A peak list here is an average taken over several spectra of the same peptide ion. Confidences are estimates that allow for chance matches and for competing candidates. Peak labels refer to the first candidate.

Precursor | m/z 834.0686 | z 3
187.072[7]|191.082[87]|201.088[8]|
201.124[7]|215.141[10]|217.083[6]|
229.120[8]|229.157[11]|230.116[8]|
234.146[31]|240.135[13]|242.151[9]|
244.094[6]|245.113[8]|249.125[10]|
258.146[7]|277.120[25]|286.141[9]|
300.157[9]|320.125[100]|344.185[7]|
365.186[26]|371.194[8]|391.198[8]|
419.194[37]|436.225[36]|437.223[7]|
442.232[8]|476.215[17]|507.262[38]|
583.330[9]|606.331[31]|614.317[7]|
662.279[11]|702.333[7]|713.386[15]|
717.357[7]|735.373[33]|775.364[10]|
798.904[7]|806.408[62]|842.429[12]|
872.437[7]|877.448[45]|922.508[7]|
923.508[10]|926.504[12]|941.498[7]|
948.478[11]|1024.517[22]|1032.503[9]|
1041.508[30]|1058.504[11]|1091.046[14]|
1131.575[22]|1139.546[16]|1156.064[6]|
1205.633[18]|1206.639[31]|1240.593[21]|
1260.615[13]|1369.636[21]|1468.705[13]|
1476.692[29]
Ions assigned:
ion	m/z
y2 +SK	234.15
y3 +M	365.19
y4 +A	436.23
y5 +A	507.26
y6 +V	606.33
y7 +E	735.37
y8 +A	806.41
y9 +A	877.45
y10 +F	1024.52
y11 +D	1139.55
y12 +T	1240.59
y13 +E	1369.64
y14 +V	1468.71
y15^2+ +K	798.90
y18^2+ +GIE	948.48
y20^2+ +GE	1041.51
y21^2+ +V	1091.05
b1 +(+43.01)-F	191.08
b2 +E	320.13
b3 +V	419.19
b4 +G	476.22
b6 +EG	662.28
b7 +I	775.36
b9 +EK	1032.50
b10 +V	1131.58
b11 +E	1260.62
b13 +TD	1476.69
y7-H2O	717.36
a3	391.20
internal GE	187.07
internal AE	201.09
internal EV-CO	201.12
internal TD	217.08
internal EV	229.12
internal EK-H2O	240.14
internal VAA	242.15
internal GEG	244.09
internal EK	258.15
internal EVG	286.14
internal EGI	300.16
internal AAEV	371.19
y4 isotope	437.22
Best match: (+43.01)-FEVGEGIEKVETDFAAEVAAMSK
How sure: firm
Other contenders: none found
Modifications: carbamylation on the N-terminus
Taxon: Escherichia coli
Residues the ladder does not order: S22-K23

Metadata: The sample was obtained from Escherichia coli. The data were collected using HCD fragmentation.